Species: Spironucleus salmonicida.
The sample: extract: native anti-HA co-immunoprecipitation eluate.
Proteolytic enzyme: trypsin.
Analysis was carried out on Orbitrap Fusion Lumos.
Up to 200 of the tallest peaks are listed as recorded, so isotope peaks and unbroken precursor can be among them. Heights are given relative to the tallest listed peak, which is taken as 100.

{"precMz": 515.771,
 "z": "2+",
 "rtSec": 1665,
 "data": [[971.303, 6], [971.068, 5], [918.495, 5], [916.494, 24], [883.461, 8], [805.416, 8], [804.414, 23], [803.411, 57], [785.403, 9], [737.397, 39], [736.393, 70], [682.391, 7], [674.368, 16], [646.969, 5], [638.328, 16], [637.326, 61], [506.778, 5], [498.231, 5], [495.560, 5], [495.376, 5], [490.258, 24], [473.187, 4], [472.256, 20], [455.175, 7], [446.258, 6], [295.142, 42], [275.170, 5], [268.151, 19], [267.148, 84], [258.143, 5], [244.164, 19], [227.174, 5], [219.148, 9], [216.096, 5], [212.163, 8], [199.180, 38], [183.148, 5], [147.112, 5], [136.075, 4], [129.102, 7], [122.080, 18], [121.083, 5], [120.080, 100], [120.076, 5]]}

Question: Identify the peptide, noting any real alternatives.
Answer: FFVFSQQK
Confidence: 99%

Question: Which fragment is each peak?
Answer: 147.112 -> y1, 275.170 -> y2, 490.258 -> y4, 637.326 -> y5, 736.393 -> y6, 883.461 -> y7, 295.142 -> b2, 129.102 -> y1-H2O, 258.143 -> y2-NH3, 267.148 -> a2, 216.096 -> int(SQ), 120.080 -> F immonium, 121.083 -> F immonium isotope, 268.151 -> a2 isotope, 638.328 -> y5 isotope, 737.397 -> y6 isotope

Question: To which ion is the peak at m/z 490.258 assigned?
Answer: Assignment for m/z 490.258: y4, i.e. the last 4 residues (SQQK), charge 1+.

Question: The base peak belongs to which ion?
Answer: m/z: 120.080 | Ion: F immonium | Description: the immonium ion of phenylalanine

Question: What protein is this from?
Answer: Sec7 domain-containing protein (SS50377_12222, V6LTB4), residues 824 to 831.